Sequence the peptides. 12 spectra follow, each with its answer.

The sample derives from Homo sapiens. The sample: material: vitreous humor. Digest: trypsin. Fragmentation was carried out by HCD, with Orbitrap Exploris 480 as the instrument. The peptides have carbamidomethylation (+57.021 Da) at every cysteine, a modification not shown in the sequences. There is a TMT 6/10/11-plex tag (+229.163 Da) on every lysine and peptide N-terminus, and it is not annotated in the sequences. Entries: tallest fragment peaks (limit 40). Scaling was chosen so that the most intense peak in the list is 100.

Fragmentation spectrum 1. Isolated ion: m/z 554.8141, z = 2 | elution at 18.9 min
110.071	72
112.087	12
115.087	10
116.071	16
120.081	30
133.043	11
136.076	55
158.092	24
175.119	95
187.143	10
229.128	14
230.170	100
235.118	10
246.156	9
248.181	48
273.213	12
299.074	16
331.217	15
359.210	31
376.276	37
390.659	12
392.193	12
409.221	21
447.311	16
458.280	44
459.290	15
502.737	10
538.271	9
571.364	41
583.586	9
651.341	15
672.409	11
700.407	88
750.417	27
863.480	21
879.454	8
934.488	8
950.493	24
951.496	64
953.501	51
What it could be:
1. EVIEYAR: 0.99
Peak annotations: 230.170 intact tag | 175.119 y1 | 700.407 b4 | 136.076 immonium Y | 458.280 b2 | 571.364 b3 | 359.210 b1 | 750.417 y6 | 158.092 y1-NH3 | 863.480 b5 | 409.221 y3 | 331.217 a1 | 651.341 y5 | 229.128 y2-NH3 | 392.193 y3-NH3 | 112.087 immonium R-NH3 | 672.409 a4 | 538.271 y4 | 246.156 y2

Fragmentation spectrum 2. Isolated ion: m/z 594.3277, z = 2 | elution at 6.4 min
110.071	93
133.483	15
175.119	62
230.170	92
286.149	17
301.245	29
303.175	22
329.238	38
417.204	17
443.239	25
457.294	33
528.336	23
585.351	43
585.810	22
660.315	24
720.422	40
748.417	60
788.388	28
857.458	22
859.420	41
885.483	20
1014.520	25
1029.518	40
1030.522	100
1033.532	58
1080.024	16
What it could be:
1. VAQGYHQR: 0.99
Peak annotations: 110.071 immonium H | 230.170 intact tag | 175.119 y1 | 748.417 b5 | 585.351 b4 | 859.420 y7 | 720.422 a5 | 329.238 b1 | 301.245 a1 | 788.388 y6 | 443.239 b6++ | 660.315 y5 | 528.336 b3 | 303.175 y2 | 585.810 precursor-NH3++ | 885.483 b6 | 286.149 y2-NH3

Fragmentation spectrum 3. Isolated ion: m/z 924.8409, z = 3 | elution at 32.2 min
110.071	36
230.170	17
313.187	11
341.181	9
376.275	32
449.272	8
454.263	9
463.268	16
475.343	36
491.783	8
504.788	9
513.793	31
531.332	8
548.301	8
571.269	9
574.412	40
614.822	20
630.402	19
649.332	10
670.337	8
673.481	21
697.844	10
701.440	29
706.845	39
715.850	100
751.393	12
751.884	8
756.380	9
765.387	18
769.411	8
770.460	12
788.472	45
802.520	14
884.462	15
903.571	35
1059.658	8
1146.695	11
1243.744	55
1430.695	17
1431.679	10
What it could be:
1. VTTVASHTSDSDVPSGVTEVVVK: 0.99
Peak annotations: 715.850 b12++ | 1243.744 y10 | 788.472 b6 | 574.412 y3 | 706.845 b12-H2O++ | 475.343 y2 | 110.071 immonium H | 903.571 y6 | 376.275 y1 | 513.793 b8++ | 701.440 b5 | 673.481 y4 | 614.822 b10++ | 630.402 b4 | 765.387 b13++ | 1430.695 b12 | 230.170 intact tag | 463.268 b7++ | 802.520 y5 | 770.460 b6-H2O | 1146.695 y9 | 649.332 b11-H2O++ | 454.263 b7-H2O++ | 341.181 int. VPSG | 571.269 int. PSGVTE | 504.788 b8-H2O++ | 756.380 b13-H2O++ | 531.332 b3 | 1059.658 y8 | 548.301 b9-H2O++

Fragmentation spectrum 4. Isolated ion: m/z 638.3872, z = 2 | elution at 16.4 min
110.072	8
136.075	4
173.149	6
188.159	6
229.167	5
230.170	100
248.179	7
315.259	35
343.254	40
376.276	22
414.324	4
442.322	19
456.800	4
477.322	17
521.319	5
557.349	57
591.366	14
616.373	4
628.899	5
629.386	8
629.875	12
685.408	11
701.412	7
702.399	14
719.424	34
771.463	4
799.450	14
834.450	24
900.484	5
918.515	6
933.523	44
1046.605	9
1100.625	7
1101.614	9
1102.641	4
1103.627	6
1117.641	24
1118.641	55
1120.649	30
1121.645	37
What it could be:
1. IVDQNTK: 0.99
Peak annotations: 230.170 intact tag | 557.349 b3 | 933.523 y6 | 343.254 b1 | 315.259 a1 | 719.424 y4 | 834.450 y5 | 376.276 y1 | 442.322 b2 | 477.322 y2 | 591.366 y3 | 702.399 y4-NH3 | 799.450 b5 | 629.875 precursor-NH3++ | 685.408 b4 | 629.386 precursor-H2O++ | 701.412 y4-H2O | 414.324 a2

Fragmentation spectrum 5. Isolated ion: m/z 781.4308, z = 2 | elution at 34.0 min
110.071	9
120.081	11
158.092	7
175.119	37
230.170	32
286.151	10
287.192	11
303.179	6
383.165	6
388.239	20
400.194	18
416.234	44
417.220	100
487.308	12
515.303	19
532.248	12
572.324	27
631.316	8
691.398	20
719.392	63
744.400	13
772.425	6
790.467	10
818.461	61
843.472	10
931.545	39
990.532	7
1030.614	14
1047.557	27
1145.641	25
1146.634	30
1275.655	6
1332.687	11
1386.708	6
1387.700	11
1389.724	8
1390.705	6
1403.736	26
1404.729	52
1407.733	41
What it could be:
1. GEVGFVLVDNQR: 0.99
Peak annotations: 417.220 y3 | 719.392 b5 | 818.461 b6 | 416.234 b2 | 931.545 b7 | 175.119 y1 | 230.170 intact tag | 1146.634 y10 | 572.324 b4 | 1047.557 y9 | 1145.641 b9 | 388.239 a2 | 691.398 a5 | 515.303 b3 | 400.194 y3-NH3 | 1030.614 b8 | 744.400 y6 | 487.308 a3 | 532.248 y4 | 120.081 immonium F | 287.192 b1 | 286.151 y2-NH3 | 790.467 a6 | 843.472 y7 | 631.316 y5 | 158.092 y1-NH3 | 990.532 y8 | 772.425 precursor-H2O++ | 303.179 y2

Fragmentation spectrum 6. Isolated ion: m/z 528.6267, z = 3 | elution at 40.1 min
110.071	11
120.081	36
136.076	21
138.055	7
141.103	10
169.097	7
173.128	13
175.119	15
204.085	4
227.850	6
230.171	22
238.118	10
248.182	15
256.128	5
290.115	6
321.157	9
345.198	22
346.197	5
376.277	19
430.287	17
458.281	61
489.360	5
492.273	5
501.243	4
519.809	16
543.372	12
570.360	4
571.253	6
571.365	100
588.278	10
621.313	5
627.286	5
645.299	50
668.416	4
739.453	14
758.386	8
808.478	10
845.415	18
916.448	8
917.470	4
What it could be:
1. DLLPASLGSYYR: 0.99
Peak annotations: 571.365 b3 | 458.281 b2 | 645.299 y5 | 230.171 intact tag | 345.198 b1 | 136.076 immonium Y | 845.415 y7 | 430.287 a2 | 175.119 y1 | 739.453 b5 | 543.372 a3 | 808.478 b6-H2O | 141.103 int. PA-CO | 238.118 int. PAS-H2O | 588.278 y4 | 321.157 y2-NH3 | 916.448 y8 | 758.386 y6 | 169.097 int. PA | 571.253 y4-NH3 | 627.286 y5-H2O | 256.128 int. PAS | 668.416 b4 | 501.243 y3

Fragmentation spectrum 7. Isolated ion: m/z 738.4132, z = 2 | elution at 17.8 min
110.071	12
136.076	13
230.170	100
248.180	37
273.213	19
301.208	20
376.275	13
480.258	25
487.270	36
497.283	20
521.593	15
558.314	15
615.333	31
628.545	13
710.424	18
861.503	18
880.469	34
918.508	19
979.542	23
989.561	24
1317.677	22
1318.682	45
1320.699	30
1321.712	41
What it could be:
1. AGEAGPPAVPGPAR: 0.90
Peak annotations: 230.170 intact tag | 487.270 b3 | 880.469 b8 | 615.333 b5 | 480.258 y5-NH3 | 989.561 y11 | 979.542 b9 | 301.208 b1 | 497.283 y5 | 273.213 a1 | 918.508 y10 | 861.503 y9 | 558.314 b4

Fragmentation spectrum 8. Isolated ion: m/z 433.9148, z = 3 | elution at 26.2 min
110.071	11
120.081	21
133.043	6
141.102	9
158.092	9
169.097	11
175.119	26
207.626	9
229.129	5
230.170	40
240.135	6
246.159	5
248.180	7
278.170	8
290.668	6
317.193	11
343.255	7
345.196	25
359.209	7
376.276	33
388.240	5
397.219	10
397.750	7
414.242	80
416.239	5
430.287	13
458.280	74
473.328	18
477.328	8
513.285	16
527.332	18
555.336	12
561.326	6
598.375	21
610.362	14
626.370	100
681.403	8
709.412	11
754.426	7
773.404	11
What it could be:
1. DIPAM[Oxidation]LPAAR: 0.99
Peak annotations: 626.370 b4 | 414.242 y4 | 458.280 b2 | 230.170 intact tag | 175.119 y1 | 345.196 b1 | 598.375 a4 | 527.332 y5 | 610.362 y6-CH4SO | 430.287 a2 | 555.336 b3 | 773.404 b5 | 709.412 b5-CH4SO | 317.193 y3 | 169.097 int. PA | 397.219 y4-NH3 | 141.102 int. PA-CO | 207.626 y4++ | 158.092 y1-NH3 | 681.403 y7-CH4SO | 240.135 int. PAA | 246.159 y2 | 229.129 y2-NH3

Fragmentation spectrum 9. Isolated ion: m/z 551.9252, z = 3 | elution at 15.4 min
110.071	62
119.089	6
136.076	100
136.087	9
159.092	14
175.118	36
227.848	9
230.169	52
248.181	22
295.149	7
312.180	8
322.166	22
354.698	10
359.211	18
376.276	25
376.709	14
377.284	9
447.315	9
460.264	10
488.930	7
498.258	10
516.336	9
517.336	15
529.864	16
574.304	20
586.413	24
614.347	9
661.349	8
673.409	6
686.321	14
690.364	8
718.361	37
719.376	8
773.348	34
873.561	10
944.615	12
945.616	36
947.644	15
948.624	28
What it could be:
1. ETNSGYSGMWHR: 0.99
Peak annotations: 136.076 immonium Y | 110.071 immonium H | 230.169 intact tag | 718.361 b5 | 175.118 y1 | 773.348 y6 | 574.304 b3 | 359.211 b1 | 686.321 y5 | 159.092 immonium W | 498.258 y3 | 460.264 b2 | 690.364 a5 | 312.180 y2 | 661.349 b4 | 295.149 y2-NH3

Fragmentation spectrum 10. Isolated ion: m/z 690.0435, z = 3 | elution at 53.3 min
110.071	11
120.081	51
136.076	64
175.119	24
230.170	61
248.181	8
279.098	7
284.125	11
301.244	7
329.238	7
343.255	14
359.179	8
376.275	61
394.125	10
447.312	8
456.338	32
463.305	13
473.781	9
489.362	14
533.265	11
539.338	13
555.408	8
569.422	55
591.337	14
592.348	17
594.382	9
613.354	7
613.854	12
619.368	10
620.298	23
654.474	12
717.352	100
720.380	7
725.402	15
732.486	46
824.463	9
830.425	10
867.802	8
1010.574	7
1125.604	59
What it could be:
1. LLIYYDDLLPSGVSDR: 0.99
Peak annotations: 717.352 y7 | 136.076 immonium Y | 230.170 intact tag | 1125.604 b7 | 569.422 b3 | 732.486 b4 | 456.338 b2 | 175.119 y1 | 620.298 y6 | 343.255 b1 | 533.265 y5 | 394.125 int. YDD | 359.179 y7++ | 279.098 int. YD | 1010.574 b6

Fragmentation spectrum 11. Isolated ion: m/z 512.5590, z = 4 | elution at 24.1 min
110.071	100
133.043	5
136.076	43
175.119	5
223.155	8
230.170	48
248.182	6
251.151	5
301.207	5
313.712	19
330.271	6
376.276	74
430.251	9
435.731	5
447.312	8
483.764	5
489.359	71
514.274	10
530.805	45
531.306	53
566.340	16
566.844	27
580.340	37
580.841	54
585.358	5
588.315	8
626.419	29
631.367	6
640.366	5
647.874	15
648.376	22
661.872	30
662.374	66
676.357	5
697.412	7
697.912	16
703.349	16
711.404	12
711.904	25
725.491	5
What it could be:
1. AETGDKVYVHLK: 0.99
Peak annotations: 110.071 immonium H | 376.276 y1 | 489.359 y2 | 531.306 b6++ M+1 | 230.170 intact tag | 530.805 b6++ | 136.076 immonium Y | 580.340 b7++ | 661.872 b8++ | 626.419 y3 | 313.712 y3++ | 703.349 b5 | 711.404 b9++ | 430.251 b2 | 223.155 int. HL-CO | 588.315 b4 | 301.207 b1 | 251.151 int. HL | 725.491 y4

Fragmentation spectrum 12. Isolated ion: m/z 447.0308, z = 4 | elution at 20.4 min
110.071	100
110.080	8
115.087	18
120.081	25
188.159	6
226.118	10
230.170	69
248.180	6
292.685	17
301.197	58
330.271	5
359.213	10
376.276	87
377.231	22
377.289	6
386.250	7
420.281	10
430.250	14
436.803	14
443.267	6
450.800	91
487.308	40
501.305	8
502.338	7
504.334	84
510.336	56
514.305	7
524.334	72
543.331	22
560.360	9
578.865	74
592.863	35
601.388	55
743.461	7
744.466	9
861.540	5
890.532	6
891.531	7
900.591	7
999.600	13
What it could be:
1. EALKFHPQK: 0.99
Peak annotations: 110.071 immonium H | 450.800 b4++ | 376.276 y1 | 504.334 y2 | 524.334 b5++ | 230.170 intact tag | 301.197 y3++ | 601.388 y3 | 487.308 y2-NH3 | 592.863 b6++ | 120.081 immonium F | 543.331 b3 | 292.685 y3-NH3++ | 430.250 b2 | 226.118 int. PQ | 359.213 b1 | 900.591 b4